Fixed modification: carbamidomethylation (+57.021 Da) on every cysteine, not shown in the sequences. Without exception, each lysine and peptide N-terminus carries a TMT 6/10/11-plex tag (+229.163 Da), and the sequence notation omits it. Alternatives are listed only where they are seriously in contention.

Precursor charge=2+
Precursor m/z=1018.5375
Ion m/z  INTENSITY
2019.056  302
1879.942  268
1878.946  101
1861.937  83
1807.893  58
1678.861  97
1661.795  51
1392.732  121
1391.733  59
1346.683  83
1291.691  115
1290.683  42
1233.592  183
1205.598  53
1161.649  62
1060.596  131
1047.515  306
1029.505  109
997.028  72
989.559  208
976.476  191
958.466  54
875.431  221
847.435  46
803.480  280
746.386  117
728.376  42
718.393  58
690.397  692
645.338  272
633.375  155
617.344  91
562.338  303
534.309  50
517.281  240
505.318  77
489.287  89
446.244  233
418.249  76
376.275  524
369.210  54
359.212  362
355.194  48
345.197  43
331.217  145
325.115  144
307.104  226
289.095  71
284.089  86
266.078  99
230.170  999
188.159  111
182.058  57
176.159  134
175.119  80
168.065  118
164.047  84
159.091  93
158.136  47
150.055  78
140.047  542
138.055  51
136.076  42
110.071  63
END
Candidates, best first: {"ESAQTETAWIGAGEK": "99%"}
Molecular formula: C83[13C]8H144N20[15N]2O30
Calculated monoisotopic mass: 2035.0628 Da
Matched intensity: 65%
Protein's organism: Nematostella vectensis
Residues the ladder does not order: none
Labelled peaks: y1 (376.275), y2 (505.318), y3 (562.338), y4 (633.375), y5 (690.397), y6 (803.480), y7 (989.559), y8 (1060.596), y9 (1161.649), y10 (1290.683), y11 (1391.733), b1 (359.212), b2 (446.244), b3 (517.281), b4 (645.338), b5 (746.386), b6 (875.431), b7 (976.476), b8 (1047.515), b9 (1233.592), b10 (1346.683), b5-H2O (728.376), b7-H2O (958.466), b8-H2O (1029.505), a1 (331.217), a2 (418.249), a3 (489.287), a4 (617.344), a5 (718.393), a6 (847.435), a9 (1205.598), W immonium (159.091), tag ion (230.170)

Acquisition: In terms of species, the sample is from Nematostella vectensis. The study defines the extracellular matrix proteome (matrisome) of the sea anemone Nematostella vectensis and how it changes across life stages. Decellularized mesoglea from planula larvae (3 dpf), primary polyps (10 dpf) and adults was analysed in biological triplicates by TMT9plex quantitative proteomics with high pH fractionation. Experimental condition: material: decellularized mesoglea (extracellular matrix). Enzymatic digestion was performed using trypsin. Spectra from Q Exactive.